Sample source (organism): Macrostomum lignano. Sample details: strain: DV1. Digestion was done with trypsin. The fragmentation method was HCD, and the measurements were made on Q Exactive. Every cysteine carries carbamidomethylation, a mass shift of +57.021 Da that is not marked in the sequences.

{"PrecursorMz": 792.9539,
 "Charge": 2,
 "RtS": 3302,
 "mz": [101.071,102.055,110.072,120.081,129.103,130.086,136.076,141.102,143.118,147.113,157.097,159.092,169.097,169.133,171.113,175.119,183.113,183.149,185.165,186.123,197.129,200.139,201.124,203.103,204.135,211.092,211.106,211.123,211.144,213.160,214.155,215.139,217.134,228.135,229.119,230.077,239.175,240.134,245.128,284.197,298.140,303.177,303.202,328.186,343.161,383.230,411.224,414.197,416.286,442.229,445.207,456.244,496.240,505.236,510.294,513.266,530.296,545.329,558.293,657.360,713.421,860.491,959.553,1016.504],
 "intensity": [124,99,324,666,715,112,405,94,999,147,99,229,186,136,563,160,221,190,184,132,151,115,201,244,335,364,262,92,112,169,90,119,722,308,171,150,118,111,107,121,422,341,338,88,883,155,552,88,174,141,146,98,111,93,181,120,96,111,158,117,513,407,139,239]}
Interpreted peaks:
- 147.113: y1 +K
- 204.135: y2 +G
- 303.202: y3 +V
- 416.286: y4 +I
- 545.329: y5 +E
- 713.421: y7 +PA
- 860.491: y8 +F
- 959.553: y9 +V
- 171.113: b2 +AV
- 284.197: b3 +L
- 513.266: b5 +ND
- 129.103: y1-H2O
- 130.086: y1-NH3
- 186.123: y2-H2O
- 496.240: b5-NH3
- 143.118: a2
- 298.140: int(PAE)
- 328.186: int(DLV)
- 343.161: int(LND)
- 411.224: int(PAEI)
- 442.229: int(VLND)
- 445.207: int(FPAE)
- 456.244: int(LNDL)
- 510.294: int(PAEIV)
- 102.055: immonium E
- 120.081: immonium F
Match: AVLNDLVFPAEIVGK
Posterior probability: 99%
Mods: none; Elemental formula: C74H121N17O21; Theoretical neutral mass: 1583.8923 Da; Error: +0.6 ppm; Matched intensity: 53%; Specificity: one end was not made by the enzyme